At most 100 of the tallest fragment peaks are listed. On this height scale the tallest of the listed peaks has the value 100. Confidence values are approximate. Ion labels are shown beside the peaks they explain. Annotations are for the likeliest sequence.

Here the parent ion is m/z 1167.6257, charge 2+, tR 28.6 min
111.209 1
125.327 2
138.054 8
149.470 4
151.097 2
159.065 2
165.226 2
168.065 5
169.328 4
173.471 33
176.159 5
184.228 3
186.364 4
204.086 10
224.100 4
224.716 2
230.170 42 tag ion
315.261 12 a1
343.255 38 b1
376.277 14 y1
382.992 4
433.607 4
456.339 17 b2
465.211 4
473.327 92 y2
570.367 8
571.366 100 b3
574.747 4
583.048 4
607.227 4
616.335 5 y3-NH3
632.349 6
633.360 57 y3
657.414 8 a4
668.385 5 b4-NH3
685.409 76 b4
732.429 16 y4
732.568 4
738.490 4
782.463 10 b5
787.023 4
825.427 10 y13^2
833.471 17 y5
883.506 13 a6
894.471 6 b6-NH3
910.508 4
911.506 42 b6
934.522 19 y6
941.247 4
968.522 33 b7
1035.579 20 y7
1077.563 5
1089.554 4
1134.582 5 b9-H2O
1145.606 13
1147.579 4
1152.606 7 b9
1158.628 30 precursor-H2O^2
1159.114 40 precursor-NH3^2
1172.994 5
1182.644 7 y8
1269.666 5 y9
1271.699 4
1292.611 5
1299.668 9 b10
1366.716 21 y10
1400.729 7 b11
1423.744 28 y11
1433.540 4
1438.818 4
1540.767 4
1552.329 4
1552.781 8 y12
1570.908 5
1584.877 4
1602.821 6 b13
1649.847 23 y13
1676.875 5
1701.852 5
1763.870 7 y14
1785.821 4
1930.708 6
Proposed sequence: [TMT6plex]-LLDNPEGPSFTTTVC[Carbamidomethyl]PK[TMT6plex]
Posterior probability: 99%
Bond coverage: 16 of 16 | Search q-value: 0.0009 | Protein match: Fibrocystin-L (CHLRE_07g340450v5, A0A2K3DKH4) | Neutral mass: 2333.237 Da | Stretches of unproven order: none

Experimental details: Sample from Chlamydomonas reinhardtii. Experimental condition: material: extracellular vesicles from culture medium. Proteins were cut into peptides with trypsin. MS2 spectra: HCD, acquired on Orbitrap Fusion.